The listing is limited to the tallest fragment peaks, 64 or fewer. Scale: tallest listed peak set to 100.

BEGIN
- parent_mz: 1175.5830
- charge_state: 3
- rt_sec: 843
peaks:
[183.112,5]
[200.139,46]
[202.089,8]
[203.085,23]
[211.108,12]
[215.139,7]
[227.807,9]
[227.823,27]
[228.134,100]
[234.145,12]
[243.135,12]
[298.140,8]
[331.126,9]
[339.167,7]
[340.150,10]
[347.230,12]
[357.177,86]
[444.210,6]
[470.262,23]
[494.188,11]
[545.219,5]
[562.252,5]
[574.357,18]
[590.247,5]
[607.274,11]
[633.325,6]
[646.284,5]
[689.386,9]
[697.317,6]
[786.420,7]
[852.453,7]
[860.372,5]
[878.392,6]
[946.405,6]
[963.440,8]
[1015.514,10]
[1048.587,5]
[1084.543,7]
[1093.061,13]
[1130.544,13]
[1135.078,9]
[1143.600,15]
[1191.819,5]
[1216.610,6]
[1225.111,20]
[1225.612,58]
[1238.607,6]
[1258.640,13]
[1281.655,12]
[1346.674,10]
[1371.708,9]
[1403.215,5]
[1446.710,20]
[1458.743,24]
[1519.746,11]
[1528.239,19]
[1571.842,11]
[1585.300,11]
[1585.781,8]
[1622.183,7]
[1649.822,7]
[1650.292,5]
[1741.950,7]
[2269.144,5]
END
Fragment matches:
  234.145 y2
  347.230 y3
  574.357 y5
  689.386 y6
  852.453 y7
  1015.514 y8
  1130.544 y9
  1258.640 y10
  1371.708 y11
  1458.743 y12
  1571.842 y13
  786.420 y13^2+
  1741.950 y15
  1093.061 y19^2+
  1143.600 y20^2+
  1225.111 y21^2+
  1281.655 y22^2+
  1403.215 y24^2+
  1446.710 y25^2+
  1528.239 y26^2+
  228.134 b2
  357.177 b3
  470.262 b4
  633.325 b5
  963.440 b8
  1084.543 y19-NH3^2+
  2269.144 y20-NH3
  1135.078 y20-NH3^2+
  1216.610 y21-NH3^2+
  1519.746 y26-NH3^2+
  211.108 b2-NH3
  339.167 b3-H2O
  340.150 b3-NH3
  946.405 b8-NH3
  200.139 a2
  215.139 int LE-CO
  243.135 int LE
  331.126 int SNE
  444.210 int SNEI
  494.188 int YSNE
First choice: NLEIYSNEIYTGEEQGLISLKDYYDNLLSK
Confidence in the match: near certain
Mods: none
Elemental formula: C158H242N36O55
Calculated monoisotopic mass: 3523.7246 Da
Precursor error: +0.7 ppm
Share of listed intensity explained: 72%
Bond coverage: 21 of 29
Source protein: JlpA-like lipoprotein (LZC39_12910, A0AAW5EK14)
Species: Campylobacter jejuni
Residues the ladder does not order: N1-L2, N7-E8, G12-Q15, G16-L17, N26-L27, S29-K30

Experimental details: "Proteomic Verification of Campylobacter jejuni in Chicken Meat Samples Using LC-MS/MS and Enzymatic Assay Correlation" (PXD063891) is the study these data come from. The sample was prepared from Campylobacter jejuni. Colonies lysed in urea or SDS loading buffer with heat, short SDS-PAGE stacking into one band, in-gel trypsin digestion, desalting; nanoLC C18 20-min gradient, Orbitrap Exploris 240 positive mode DDA. Recorded for this sample: material: bacterial colonies isolated from retail chicken meat; medium: selective agar, microaerobic, 37 °C; extract: whole-cell lysate, in-gel trypsin digest. Proteins were proteolysed with trypsin. Recorded on Orbitrap Exploris 240.